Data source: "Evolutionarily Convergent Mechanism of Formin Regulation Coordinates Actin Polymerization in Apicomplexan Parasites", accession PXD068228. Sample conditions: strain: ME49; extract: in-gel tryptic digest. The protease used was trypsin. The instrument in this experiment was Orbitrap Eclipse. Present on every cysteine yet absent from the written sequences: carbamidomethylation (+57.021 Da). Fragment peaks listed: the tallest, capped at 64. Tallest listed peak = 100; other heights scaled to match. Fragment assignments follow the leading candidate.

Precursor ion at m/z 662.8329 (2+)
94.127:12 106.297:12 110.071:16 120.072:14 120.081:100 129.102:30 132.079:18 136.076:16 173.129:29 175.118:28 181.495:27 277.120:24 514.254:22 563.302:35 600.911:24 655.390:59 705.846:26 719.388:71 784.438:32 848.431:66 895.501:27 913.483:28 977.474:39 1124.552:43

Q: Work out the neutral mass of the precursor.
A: 1323.651 Da, from (m/z − 1.00728) × 2.

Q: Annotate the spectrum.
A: 175.118 y1 +R | 563.302 y4 +QM(ox)L | 719.388 y6 +GV | 848.431 y7 +E | 977.474 y8 +E | 1124.552 y9 +F | 655.390 y6-CH4SO | 784.438 y7-CH4SO | 173.129 a2 | 277.120 int. FE | 120.081 immonium F

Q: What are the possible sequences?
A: LSFEEGVQM(ox)LR
Match confidence: 99%

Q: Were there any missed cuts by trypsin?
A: No missed sites.

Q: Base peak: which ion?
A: At m/z 120.081: immonium F, corresponding to the immonium ion of phenylalanine.

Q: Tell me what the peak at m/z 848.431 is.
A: The ion observed at m/z 848.431 is y7. It represents the last 7 residues (EGVQMLR), charge 1+.